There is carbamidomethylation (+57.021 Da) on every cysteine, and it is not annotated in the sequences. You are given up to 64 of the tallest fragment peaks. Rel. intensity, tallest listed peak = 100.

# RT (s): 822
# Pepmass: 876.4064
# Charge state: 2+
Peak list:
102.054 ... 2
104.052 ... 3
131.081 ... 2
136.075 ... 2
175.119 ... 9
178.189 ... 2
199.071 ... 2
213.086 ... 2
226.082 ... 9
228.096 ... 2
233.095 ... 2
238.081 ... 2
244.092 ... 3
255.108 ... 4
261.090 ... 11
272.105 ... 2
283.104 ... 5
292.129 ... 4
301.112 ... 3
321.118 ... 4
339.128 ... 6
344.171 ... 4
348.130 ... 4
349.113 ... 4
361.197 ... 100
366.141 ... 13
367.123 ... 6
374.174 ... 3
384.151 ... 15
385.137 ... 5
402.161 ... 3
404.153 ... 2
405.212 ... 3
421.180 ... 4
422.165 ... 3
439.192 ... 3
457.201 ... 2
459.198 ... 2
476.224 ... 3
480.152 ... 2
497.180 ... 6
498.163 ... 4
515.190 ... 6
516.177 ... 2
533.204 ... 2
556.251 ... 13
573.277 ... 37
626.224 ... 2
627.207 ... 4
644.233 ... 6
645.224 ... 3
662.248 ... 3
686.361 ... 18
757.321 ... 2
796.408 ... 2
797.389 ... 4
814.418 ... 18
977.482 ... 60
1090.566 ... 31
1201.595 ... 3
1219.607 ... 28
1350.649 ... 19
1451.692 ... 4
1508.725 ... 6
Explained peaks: 175.119 -> y1 +R | 361.197 -> y2 +W | 476.224 -> y3 +D | 573.277 -> y4 +P | 686.361 -> y5 +L | 814.418 -> y6 +Q | 977.482 -> y7 +Y | 1090.566 -> y8 +I | 1219.607 -> y9 +E | 1350.649 -> y10 +M | 1451.692 -> y11 +T | 1508.725 -> y12 +G | 244.092 -> b2 +EN | 301.112 -> b3 +G | 402.161 -> b4 +T | 533.204 -> b5 +M | 662.248 -> b6 +E | 344.171 -> y2-NH3 | 459.198 -> y3-NH3 | 556.251 -> y4-NH3 | 796.408 -> y6-H2O | 797.389 -> y6-NH3 | 1201.595 -> y9-H2O | 226.082 -> b2-H2O | 283.104 -> b3-H2O | 384.151 -> b4-H2O | 385.137 -> b4-NH3 | 515.190 -> b5-H2O | 516.177 -> b5-NH3 | 644.233 -> b6-H2O | 757.321 -> b7-H2O | 102.054 -> a1 | 213.086 -> int PD | 233.095 -> int TM | 261.090 -> int ME | 292.129 -> int YQ | 374.174 -> int MEI | 405.212 -> int IYQ | 104.052 -> imm(M) | 136.075 -> imm(Y)
Top candidate: ENGTMEIYQLPDWR
Match confidence: very strong, 99%
Modified residues: none
Chemical formula: C77H114N20O25S
Calculated monoisotopic mass: 1750.7985 Da
Bond coverage: 12 of 13
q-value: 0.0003
Order taken from the database: E1-N2

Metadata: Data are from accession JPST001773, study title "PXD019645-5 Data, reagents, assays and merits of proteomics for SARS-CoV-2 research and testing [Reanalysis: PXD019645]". Digestion protease: trypsin. The mass spectrometer was Orbitrap Fusion Lumos.